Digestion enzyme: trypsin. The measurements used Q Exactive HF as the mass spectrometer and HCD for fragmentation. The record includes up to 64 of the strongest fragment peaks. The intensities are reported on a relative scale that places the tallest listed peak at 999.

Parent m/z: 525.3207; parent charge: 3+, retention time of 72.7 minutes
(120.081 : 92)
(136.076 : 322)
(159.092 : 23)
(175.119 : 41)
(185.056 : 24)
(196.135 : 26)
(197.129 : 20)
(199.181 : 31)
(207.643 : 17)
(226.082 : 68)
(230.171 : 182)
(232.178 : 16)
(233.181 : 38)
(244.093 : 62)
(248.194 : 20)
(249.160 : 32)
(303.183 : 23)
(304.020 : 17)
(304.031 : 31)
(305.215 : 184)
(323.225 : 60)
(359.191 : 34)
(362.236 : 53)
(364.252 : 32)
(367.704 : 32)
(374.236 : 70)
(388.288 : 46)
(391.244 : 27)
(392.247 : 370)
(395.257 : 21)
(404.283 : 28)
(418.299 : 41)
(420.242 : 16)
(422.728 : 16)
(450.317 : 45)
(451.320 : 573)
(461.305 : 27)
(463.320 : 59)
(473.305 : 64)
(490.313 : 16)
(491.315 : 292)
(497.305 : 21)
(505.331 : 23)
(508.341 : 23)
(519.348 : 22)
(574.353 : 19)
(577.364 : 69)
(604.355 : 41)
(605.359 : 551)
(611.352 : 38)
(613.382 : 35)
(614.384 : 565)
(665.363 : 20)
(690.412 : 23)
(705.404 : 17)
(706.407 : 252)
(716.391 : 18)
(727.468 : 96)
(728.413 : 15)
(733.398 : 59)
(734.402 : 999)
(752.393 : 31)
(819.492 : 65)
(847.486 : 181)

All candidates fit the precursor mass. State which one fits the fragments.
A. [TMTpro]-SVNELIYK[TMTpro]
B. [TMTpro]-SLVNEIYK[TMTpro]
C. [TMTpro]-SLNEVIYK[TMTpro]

Answer: A, [TMTpro]-SVNELIYK[TMTpro]. Counting the matched b and y ions gives 8 for A, 6 for B and 6 for C.

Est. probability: 0.99
Marked peaks: y1 (451.32), y2 (614.38), y3 (727.47), b1 (392.25), b2 (491.32), b3 (605.36), b4 (734.40), b5 (847.49), b2-H2O (473.31), b4-H2O (716.39), a1 (364.25), a2 (463.32), a3 (577.36), a4 (706.41), a5 (819.49), int NE-H2O (226.08), int NE (244.09), Y immonium (136.08), whole tag (305.22)